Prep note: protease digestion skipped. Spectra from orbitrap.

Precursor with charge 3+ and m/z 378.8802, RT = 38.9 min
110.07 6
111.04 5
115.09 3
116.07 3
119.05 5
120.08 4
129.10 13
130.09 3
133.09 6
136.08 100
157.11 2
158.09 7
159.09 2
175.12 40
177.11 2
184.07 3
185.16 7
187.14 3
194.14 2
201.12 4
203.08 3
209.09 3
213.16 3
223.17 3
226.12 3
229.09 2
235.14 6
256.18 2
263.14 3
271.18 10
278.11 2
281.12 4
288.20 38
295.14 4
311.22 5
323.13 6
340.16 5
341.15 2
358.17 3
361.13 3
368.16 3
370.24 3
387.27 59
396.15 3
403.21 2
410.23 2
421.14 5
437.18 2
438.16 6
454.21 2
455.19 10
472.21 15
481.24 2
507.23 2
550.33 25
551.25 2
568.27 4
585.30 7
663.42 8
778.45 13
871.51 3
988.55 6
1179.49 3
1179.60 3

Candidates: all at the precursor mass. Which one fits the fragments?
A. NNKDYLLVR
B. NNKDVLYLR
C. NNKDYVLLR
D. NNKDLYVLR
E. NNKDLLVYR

Option D. Totals of matched b and y ions: 7 for A, 6 for B, 6 for C, 10 for D and 7 for E.

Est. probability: 99%
Annotated peaks: 136.08 -> immonium Y | 157.11 -> y1-H2O+ | 158.09 -> y1-NH3+ | 175.12 -> y1+ | 185.16 -> internal VL-CO | 194.14 -> y3++ | 213.16 -> internal VL | 229.09 -> b2+ | 235.14 -> internal YV-CO | 263.14 -> internal YV | 271.18 -> y2-NH3+ | 288.20 -> y2+ | 340.16 -> b3-NH3+ | 358.17 -> internal NKD | 370.24 -> y3-NH3+ | 387.27 -> y3+ | 454.21 -> b4-H2O+ | 455.19 -> b4-NH3+ | 472.21 -> b4+ | 550.33 -> y4+ | 568.27 -> b5-NH3+ | 585.30 -> b5+ | 663.42 -> y5+ | 778.45 -> y6+